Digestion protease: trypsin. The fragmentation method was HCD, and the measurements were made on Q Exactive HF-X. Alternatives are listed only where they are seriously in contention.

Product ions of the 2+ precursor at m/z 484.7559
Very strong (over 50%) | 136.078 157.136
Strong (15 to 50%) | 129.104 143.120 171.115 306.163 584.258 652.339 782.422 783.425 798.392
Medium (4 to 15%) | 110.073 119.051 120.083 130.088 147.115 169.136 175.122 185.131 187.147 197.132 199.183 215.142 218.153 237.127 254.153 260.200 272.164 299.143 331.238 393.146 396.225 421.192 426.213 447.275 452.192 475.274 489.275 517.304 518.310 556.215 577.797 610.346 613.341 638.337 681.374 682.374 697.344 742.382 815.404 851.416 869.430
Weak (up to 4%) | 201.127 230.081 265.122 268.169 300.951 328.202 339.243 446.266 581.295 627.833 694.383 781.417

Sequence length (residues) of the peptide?
It contains 8 residues.

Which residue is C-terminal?
It is arginine (R).

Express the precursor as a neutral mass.
Neutral mass = 2 × (m/z − 1.00728) = 967.497 Da.

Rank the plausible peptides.
VATLYDMR (99%)

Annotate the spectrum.
136.08 [immonium Y], 306.16 [y2], 798.39 [y6], 584.26 [y4], 171.12 [b2], 143.12 [a2], 187.15 [int TL-28], 697.34 [y5], 869.43 [y7], 175.12 [y1], 215.14 [int TL], 197.13 [int TL-18], 272.16 [b3], 426.21 [y7-18^2], 254.15 [b3-18], 421.19 [y3], 851.42 [y7-18]
Probably mixed in: KAGAFYYYNDIK (3+), giving 147.12 [y1], 260.20 [y2], 328.20 [b4], 475.27 [b5], 489.28 [y4], 638.34 [b6], 652.34 [y5], 815.40 [y6]